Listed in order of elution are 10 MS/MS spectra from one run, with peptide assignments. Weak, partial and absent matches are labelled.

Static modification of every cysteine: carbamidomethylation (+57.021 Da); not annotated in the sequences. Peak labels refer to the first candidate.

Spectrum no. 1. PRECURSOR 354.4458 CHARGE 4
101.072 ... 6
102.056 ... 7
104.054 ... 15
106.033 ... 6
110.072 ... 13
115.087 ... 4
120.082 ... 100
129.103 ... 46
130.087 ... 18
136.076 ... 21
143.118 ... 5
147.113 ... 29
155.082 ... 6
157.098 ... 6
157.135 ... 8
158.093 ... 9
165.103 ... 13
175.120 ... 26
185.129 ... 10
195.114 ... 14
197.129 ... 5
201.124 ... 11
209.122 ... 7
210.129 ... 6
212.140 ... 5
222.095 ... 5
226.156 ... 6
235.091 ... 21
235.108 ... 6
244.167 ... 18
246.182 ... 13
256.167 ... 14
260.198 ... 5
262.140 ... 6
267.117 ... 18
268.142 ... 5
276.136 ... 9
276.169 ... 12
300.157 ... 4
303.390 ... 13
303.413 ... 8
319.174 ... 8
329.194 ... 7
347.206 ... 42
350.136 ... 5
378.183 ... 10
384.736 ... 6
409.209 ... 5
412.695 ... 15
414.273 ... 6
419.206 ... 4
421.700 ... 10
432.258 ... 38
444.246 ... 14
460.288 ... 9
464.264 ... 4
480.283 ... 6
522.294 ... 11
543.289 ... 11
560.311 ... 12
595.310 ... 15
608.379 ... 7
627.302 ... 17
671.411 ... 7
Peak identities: {"immonium Q": 101.072, "immonium H": 110.072, "immonium F": 120.082, "y1-NH3": 158.093, "y3-H2O++": 165.103, "y1": 175.120, "y2": 276.169, "y3-H2O": 329.194, "y3": 347.206, "b6++": 378.183, "b7-H2O++": 412.695, "b3": 419.206, "b7++": 421.700, "y4": 460.288, "b5": 627.302}
Candidate sequences:
1) FRDAHQSLLATR | firm, 99%
Matched intensity: 35% | Bond coverage: 8 of 11 | Residues whose order the peaks leave open: F1-D3, A4-H5

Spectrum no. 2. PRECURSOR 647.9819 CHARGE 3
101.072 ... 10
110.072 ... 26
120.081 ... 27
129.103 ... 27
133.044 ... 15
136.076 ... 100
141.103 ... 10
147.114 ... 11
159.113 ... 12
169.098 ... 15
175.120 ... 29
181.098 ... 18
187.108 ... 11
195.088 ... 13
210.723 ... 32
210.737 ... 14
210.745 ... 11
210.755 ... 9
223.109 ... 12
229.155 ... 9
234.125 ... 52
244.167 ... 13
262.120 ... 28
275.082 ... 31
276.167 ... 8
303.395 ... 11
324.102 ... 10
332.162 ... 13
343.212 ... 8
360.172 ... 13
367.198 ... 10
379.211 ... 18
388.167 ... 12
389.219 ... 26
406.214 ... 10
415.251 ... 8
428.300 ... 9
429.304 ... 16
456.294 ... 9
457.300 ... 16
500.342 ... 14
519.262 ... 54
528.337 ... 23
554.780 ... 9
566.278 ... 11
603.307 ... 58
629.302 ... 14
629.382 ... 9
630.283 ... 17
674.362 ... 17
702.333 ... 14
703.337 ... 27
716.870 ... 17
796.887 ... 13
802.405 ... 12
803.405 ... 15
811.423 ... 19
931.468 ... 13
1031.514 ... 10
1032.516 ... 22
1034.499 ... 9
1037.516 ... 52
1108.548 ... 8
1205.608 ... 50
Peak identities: {"immonium H": 110.072, "immonium C(cam)": 133.044, "immonium Y": 136.076, "a2": 159.113, "b2-H2O": 169.098, "y1": 175.120, "b2": 187.108, "internal CGG": 275.082, "internal YC": 324.102, "b3-H2O": 332.162, "internal CGGL": 388.167, "y7++": 406.214, "y9++": 519.262, "y10++": 554.780, "y11++": 603.307, "y6": 674.362, "y14++": 716.870, "y15++": 796.887, "y7": 811.423, "y9": 1037.516, "y10": 1108.548, "y11": 1205.608}
Candidate sequences:
1) VSYCGGLPAPEHSNNALR | firm, 99%
Matched intensity: 47% | Bond coverage: 9 of 17 | Residues whose order the peaks leave open: V1-S2, G5-L7, P10-E11, S13-L17

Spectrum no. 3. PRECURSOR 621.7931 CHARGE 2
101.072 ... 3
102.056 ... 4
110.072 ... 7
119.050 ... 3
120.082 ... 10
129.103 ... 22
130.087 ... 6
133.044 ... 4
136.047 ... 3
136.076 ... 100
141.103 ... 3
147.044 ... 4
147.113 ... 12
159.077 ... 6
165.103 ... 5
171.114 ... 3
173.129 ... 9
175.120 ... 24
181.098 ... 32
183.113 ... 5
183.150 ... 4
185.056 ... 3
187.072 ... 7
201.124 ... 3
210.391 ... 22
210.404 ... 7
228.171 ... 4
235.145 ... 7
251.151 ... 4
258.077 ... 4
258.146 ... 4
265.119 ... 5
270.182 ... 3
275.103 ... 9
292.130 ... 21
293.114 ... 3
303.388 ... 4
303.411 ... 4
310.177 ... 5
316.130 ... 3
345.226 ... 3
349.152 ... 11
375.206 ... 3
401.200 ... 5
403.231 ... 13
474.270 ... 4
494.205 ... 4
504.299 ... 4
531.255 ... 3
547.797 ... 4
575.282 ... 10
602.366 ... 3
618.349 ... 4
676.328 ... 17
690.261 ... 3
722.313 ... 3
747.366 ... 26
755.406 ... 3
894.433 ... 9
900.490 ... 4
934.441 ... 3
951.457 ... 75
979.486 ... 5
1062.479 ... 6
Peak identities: {"immonium Q": 101.072, "immonium F": 120.082, "immonium Y": 136.076, "internal TG": 159.077, "y1": 175.120, "b2-NH3": 275.103, "b2": 292.130, "b3": 349.152, "y3": 403.231, "y10-H2O++": 531.255, "y5": 575.282, "y6": 676.328, "y7": 747.366, "y8": 894.433, "y9": 951.457}
Candidate sequences:
1) YQGFATGDIDR | firm, 99%
Matched intensity: 55% | Bond coverage: 7 of 10 | Residues whose order the peaks leave open: Y1-Q2, G7-D8, I9-D10

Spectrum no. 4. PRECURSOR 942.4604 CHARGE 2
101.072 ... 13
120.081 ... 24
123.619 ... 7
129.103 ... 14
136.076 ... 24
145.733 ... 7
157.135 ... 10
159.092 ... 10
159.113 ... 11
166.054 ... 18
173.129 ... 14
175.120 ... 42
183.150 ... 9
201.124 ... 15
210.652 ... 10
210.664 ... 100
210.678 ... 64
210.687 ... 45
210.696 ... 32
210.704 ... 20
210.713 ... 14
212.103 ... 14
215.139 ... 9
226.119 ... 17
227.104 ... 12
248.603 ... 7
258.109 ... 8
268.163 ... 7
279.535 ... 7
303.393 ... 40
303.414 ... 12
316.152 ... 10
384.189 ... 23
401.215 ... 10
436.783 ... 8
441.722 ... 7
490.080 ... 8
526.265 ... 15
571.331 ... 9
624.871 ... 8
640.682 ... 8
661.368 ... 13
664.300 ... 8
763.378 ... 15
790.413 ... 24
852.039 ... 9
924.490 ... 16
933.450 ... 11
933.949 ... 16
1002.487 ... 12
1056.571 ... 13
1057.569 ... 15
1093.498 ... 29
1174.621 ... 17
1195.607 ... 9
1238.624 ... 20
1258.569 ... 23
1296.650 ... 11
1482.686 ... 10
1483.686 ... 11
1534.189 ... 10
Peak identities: {"immonium F": 120.081, "immonium Y": 136.076, "y1": 175.120, "y3-NH3": 384.189, "y3": 401.215, "y5": 661.368, "y6": 790.413, "parent-NH3++": 933.450, "parent-NH3++ isotope": 933.949, "y8": 1002.487, "b9": 1093.498, "y10-NH3": 1238.624, "b12": 1482.686, "b12 isotope": 1483.686}
Candidate sequences:
1) EATYYPRPDEFLPER with an M+1 precursor | fair, 80%

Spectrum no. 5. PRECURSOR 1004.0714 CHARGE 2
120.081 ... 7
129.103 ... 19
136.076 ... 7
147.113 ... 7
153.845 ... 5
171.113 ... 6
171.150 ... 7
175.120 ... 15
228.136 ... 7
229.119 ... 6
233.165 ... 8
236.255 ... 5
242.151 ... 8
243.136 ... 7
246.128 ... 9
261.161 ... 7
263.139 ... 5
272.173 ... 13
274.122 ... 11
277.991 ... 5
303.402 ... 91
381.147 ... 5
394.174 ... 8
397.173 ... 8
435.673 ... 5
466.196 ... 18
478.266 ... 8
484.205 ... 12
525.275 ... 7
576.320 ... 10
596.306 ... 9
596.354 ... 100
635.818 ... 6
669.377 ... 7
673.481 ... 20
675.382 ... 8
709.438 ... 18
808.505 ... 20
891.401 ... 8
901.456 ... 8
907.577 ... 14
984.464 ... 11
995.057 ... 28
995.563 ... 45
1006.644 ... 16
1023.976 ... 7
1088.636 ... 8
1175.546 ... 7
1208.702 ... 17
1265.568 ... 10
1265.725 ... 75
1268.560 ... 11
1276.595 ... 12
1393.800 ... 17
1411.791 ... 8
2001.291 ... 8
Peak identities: {"internal LG": 171.113, "y1": 175.120, "internal AGV": 228.136, "b2": 242.151, "y2": 272.173, "b4-NH3": 397.173, "b5-NH3": 484.205, "b6-H2O": 596.306, "y6": 596.354, "y7": 709.438, "y8": 808.505, "y9": 907.577, "b10-NH3": 984.464, "parent-H2O++": 995.057, "parent-NH3++": 995.563, "y10": 1006.644, "y12": 1208.702, "y13": 1265.725, "b14": 1411.791}
Candidate sequences:
1) QLGDSLKGSDVVVIPAGVPR | firm, 99%
Matched intensity: 51% | Bond coverage: 10 of 19 | Residues whose order the peaks leave open: Q1-L2, G3-K7, S9-D10, P15-V18

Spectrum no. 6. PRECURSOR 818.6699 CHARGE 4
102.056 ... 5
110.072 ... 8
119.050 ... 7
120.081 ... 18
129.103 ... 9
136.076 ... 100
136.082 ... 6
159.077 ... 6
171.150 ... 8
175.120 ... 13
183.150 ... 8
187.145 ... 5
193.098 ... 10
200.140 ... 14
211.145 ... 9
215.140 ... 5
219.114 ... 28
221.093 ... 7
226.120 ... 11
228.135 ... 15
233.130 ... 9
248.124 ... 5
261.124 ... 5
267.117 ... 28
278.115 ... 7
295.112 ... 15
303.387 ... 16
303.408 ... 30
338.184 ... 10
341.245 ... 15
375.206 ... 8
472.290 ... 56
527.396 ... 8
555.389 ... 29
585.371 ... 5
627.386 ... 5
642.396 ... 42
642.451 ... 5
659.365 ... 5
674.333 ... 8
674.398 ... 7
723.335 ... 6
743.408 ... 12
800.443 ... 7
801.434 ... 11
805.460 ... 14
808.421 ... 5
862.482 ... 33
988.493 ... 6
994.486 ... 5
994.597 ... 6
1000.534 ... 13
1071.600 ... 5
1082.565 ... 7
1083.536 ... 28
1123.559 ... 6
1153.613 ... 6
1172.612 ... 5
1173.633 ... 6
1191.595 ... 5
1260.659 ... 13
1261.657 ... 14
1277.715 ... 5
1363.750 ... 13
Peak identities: {"immonium H": 110.072, "immonium Y": 136.076, "y1": 175.120, "internal PL-CO": 183.150, "internal GY-CO": 193.098, "internal PL": 211.145, "internal GY": 221.093, "internal PQ": 226.120, "y4-NH3++": 228.135, "a2": 267.117, "internal GYG": 278.115, "b2": 295.112, "internal HTV": 338.184, "y4": 472.290, "y5": 585.371, "y6": 642.396, "y7": 805.460, "y8": 862.482, "y10": 1082.565, "y11": 1153.613, "y13": 1363.750}
Candidate sequences:
1) YMYSTAPQPSKSDLHTVPLAGYGYGLPISR with an M+2 precursor | good, 90%
Matched intensity: 49% | Bond coverage: 10 of 29 | Residues whose order the peaks leave open: Y1-M2, Y3-V17, P18-L19, G21-Y22, P27-S29

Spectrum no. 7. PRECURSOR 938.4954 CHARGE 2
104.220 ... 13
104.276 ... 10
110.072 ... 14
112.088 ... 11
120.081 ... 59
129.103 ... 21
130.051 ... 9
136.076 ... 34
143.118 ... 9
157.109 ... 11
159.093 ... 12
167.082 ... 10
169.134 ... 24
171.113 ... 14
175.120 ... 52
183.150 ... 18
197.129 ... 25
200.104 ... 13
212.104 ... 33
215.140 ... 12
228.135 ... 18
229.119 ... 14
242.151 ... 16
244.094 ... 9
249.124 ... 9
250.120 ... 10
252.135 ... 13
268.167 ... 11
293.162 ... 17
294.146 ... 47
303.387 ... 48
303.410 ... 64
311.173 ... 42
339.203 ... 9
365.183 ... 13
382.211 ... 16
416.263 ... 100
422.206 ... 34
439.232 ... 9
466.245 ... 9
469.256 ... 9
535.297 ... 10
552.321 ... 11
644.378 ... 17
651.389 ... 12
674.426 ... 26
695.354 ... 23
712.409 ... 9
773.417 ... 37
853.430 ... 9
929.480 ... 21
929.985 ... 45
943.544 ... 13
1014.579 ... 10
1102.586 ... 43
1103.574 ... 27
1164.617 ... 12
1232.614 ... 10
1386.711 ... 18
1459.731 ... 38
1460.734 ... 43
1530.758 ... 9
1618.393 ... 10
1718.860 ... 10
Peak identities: {"immonium R-NH3": 112.088, "immonium Y": 136.076, "y1-H2O": 157.109, "y1": 175.120, "internal AIG": 242.151, "y4": 416.263, "y6": 644.378, "y7": 773.417, "parent-NH3++": 929.480, "parent-NH3++ isotope": 929.985, "b9": 1102.586, "b12": 1459.731, "b12 isotope": 1460.734, "b13": 1530.758, "y15": 1718.860}
Candidate sequences:
1) RAPCIIYIDEIDAIGR with an M+1 precursor | fair, 75%

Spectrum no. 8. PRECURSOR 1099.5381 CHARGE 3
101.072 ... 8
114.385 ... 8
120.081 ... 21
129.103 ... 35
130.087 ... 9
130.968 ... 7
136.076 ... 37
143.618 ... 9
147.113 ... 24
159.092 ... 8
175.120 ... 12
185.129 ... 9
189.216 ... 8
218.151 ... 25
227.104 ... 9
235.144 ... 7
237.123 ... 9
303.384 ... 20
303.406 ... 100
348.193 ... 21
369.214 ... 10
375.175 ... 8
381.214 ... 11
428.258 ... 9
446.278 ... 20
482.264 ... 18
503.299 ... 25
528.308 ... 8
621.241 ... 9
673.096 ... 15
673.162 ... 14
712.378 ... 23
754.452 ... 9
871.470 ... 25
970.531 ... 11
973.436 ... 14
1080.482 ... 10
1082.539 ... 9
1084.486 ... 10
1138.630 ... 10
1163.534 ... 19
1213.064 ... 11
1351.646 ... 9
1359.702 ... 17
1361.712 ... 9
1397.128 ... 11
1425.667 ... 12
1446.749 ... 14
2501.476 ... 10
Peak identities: {"immonium F": 120.081, "y1-H2O": 129.103, "y1-NH3": 130.087, "immonium Y": 136.076, "y1": 147.113, "immonium W": 159.092, "internal IA": 185.129, "y2": 218.151, "y3": 381.214, "b4": 446.278, "y4": 482.264, "b5": 503.299, "b9": 871.470, "b10": 970.531, "y17++": 973.436, "b12": 1138.630, "y21++": 1163.534, "y22++": 1213.064, "y27++": 1425.667}
Candidate sequences:
1) KGFIGPGVDVPAPDMGTGEREMSWIADTYAK with an M+1 precursor | good, 90%
Matched intensity: 45% | Bond coverage: 10 of 30 | Residues whose order the peaks leave open: K1-I4, P6-D9, P11-A12, P13-D14, M15-D27

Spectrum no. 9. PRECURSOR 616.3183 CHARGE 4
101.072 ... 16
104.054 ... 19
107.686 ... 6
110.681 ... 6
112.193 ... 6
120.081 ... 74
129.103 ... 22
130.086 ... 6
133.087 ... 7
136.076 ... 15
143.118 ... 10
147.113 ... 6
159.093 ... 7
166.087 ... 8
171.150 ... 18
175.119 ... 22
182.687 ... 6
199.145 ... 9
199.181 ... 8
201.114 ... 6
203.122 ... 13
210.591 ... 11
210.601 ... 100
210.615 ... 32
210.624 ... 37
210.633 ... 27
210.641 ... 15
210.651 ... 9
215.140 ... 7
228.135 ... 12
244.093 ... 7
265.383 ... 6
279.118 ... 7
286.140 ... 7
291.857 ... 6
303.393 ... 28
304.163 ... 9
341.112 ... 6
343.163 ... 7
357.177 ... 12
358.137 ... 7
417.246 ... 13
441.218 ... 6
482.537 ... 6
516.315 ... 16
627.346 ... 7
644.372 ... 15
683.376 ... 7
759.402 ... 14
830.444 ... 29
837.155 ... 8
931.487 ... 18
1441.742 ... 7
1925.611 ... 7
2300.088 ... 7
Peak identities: {"immonium Q": 101.072, "immonium M": 104.054, "immonium F": 120.081, "a2": 171.150, "y1": 175.119, "b2": 199.145, "internal GDL": 286.140, "y2": 304.163, "internal NDL": 343.163, "internal GDLA": 357.177, "internal QND": 358.137, "y3": 417.246, "y4": 516.315, "y5-NH3": 627.346, "y5": 644.372, "b7": 683.376, "y6": 759.402, "b8": 830.444, "y8": 931.487}
Candidate sequences:
1) VVGDLAQFMVQNDLTADQVLER with an M+1 precursor | good, 90%
Matched intensity: 40% | Bond coverage: 10 of 21 | Residues whose order the peaks leave open: G3-Q7, M9-L14, T15-A16

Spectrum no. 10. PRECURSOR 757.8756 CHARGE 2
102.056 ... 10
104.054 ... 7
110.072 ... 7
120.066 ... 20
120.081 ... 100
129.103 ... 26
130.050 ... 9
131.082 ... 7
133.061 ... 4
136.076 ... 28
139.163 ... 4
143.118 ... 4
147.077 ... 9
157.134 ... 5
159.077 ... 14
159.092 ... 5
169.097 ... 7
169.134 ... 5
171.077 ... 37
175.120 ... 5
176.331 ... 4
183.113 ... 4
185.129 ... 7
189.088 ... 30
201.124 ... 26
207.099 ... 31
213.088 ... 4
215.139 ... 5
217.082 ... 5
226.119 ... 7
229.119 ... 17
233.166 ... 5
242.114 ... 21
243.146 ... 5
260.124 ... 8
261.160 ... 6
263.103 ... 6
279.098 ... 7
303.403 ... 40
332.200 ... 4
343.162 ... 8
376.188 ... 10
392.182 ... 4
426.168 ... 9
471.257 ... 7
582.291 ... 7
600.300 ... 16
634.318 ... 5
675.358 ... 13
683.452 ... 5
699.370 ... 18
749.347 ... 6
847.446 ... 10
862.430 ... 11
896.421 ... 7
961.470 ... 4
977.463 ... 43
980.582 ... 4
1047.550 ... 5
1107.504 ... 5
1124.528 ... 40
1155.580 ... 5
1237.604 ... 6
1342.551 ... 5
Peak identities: {"y1-H2O": 102.056, "y1": 120.066, "immonium F": 120.081, "internal AS-CO": 131.082, "immonium Y": 136.076, "internal LA-CO": 157.134, "internal AS": 159.077, "internal LA": 185.129, "y2-H2O": 189.088, "a2": 201.124, "y2": 207.099, "b2": 229.119, "internal FL-CO": 233.166, "internal NK": 243.146, "y3-H2O": 260.124, "internal FL": 261.160, "internal DF": 263.103, "internal YD": 279.098, "internal FLA": 332.200, "b3": 343.162, "internal DFL": 376.188, "internal EVY": 392.182, "internal YDF": 426.168, "b4": 471.257, "b5-H2O": 582.291, "b5": 600.300, "b6": 699.370, "b7": 862.430, "b8": 977.463, "b9-NH3": 1107.504, "b9": 1124.528, "b10": 1237.604}
Candidate sequences:
1) DLNKEVYDFLAST | firm, 99%
Matched intensity: 64% | Bond coverage: 11 of 12 | Residues whose order the peaks leave open: D1-L2

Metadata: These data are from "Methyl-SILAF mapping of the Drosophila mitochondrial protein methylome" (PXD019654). The sample material stems from Drosophila melanogaster. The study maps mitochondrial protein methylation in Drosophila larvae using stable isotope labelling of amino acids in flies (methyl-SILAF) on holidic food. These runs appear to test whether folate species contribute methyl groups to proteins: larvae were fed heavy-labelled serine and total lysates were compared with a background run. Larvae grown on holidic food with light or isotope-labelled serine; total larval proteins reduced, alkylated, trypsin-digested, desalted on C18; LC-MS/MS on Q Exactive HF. Proteins were digested with trypsin. Peptide fragmentation: HCD.